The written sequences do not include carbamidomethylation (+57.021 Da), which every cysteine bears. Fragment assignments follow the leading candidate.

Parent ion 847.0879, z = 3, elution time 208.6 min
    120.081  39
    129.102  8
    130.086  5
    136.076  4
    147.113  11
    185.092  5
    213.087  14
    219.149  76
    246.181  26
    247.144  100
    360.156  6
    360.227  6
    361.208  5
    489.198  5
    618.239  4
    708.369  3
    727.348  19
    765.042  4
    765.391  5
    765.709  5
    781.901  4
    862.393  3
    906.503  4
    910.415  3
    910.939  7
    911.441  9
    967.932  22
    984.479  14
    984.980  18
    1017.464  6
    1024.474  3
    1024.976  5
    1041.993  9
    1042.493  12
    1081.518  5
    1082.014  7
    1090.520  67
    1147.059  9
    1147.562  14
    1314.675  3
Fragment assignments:
147.113: y1
246.181: y2
361.208: y3
906.503: y7
1314.675: y11
708.369: y12^2
781.901: y13^2
910.939: y15^2
984.479: y16^2
1041.993: y17^2
1090.520: y18^2
727.348: y18^3
1147.059: y19^2
765.042: y19^3
247.144: b2
360.227: b3
129.102: y1-H2O
130.086: y1-NH3
1082.014: y18-NH3^2
1081.518: b18-NH3^2
219.149: a2
185.092: internal PD-CO
213.087: internal PD
360.156: internal PDF
489.198: internal PDFE
618.239: internal PDFEE
120.081: F immonium
911.441: y15^2 M+1
984.980: y16^2 M+1
1042.493: y17^2 M+1
1147.562: y19^2 M+1
ID: FVIPDFEEFTGHVDRIFEDVK, confident, 99%
PTMs: none | Molecular formula: C119H171N27O35 | Precursor mass error: -0.5 ppm | Bonds covered: 12 of 20 | From protein: Glutaminase liver isoform, mitochondrial (GLS2, Q9UI32) | Organism: Homo sapiens | Order not fixed by the main ion series: F1-V2, G11-D14, R15-E18

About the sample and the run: The sample is from Homo sapiens. Recorded for this sample: method: Q Exactive, LC-MS/MS. Protein cleavage by trypsin. Precursors were fragmented using HCD.